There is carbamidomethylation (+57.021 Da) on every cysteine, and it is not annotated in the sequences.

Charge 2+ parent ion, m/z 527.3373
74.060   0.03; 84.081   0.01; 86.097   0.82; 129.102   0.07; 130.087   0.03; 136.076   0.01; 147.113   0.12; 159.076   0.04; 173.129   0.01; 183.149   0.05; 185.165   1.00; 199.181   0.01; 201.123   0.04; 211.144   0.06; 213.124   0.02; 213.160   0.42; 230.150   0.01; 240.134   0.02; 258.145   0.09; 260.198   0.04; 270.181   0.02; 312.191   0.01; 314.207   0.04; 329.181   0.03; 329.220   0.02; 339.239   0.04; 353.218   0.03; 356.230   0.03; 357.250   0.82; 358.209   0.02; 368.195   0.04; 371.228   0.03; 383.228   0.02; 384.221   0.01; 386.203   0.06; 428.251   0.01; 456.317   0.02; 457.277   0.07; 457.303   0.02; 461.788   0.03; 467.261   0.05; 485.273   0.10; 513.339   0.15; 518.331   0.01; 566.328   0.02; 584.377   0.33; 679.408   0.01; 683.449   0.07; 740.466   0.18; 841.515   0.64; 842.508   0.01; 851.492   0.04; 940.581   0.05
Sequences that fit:
- IVTGVAGVPLK 99%
Chemical formula: C49H88N12O13; Theoretical neutral mass: 1052.6594 Da; Matched intensity: 90%; Protein: Tricalbin (SMACR_02980, A0A8S8ZX74); Location: 1216-1226; Observed mass: 1052.660 Da
Annotation: a(2) at 185.17, y(3) at 357.25, imm L/I at 86.10, y(9) at 841.52, b(2) at 213.16, y(6) at 584.38, y(8) at 740.47, y(5) at 513.34, y(1) at 147.11, int VTG at 258.15, y(7) at 683.45, y(1)-H2O at 129.10, int PL at 211.14, y(10) at 940.58, int PL-CO at 183.15, int TG at 159.08, y(3)-H2O at 339.24, int VT at 201.12, y(2) at 260.20, b(3) at 314.21, y(1)-NH3 at 130.09, b(4) at 371.23, y(10)-H2O^2+ at 461.79, b(4)-H2O at 353.22, int TGVA at 329.18, imm T at 74.06, y(4) at 456.32, int VTG-H2O at 240.13, imm K-NH3 at 84.08, b(8)-H2O at 679.41, int VT-CO at 173.13, p-H2O^2+ at 518.33

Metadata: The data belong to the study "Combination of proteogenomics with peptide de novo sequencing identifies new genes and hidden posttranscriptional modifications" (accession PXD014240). Sample source (organism): Sordaria macrospora. Experimental condition: strain: R19027 (wild type); genotype: wild type; genome: PRJNA391581; material: mycelium; time: 7 days; medium: BMM liquid medium; method: trypsin digestion, pH 8. The digesting enzyme was trypsin.